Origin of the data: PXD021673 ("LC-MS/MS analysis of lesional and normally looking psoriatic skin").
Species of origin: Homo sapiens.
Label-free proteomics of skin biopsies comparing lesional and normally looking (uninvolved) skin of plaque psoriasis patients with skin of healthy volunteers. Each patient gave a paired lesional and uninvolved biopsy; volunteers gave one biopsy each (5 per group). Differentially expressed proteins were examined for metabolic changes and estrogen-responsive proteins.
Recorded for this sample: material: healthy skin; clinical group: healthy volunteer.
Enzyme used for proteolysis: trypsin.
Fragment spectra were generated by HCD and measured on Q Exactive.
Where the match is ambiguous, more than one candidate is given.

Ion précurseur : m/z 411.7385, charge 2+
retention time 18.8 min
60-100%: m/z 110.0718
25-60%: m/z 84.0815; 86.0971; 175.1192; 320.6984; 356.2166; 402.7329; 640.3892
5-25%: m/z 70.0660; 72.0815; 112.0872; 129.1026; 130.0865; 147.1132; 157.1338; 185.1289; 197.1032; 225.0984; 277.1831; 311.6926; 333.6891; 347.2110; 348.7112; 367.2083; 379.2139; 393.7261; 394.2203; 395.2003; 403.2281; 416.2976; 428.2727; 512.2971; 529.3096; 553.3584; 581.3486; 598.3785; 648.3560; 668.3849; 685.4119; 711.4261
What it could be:
- HSGIPRR, probability 80%
- another sequence or form, probability 20%
Peak assignments: 70.0660 (P immonium), 86.0971 (L/I immonium), 110.0718 (H immonium), 112.0872 (R-NH3 immonium), 175.1192 (y1), 197.1032 (a2), 225.0984 (b2), 367.2083 (a4), 395.2003 (b4), 402.7329 (p-H2O(2+)), 403.2281 (p-NH3(2+)), 428.2727 (y3), 581.3486 (y5-NH3), 598.3785 (y5), 648.3560 (b6), 668.3849 (y6-NH3), 685.4119 (y6)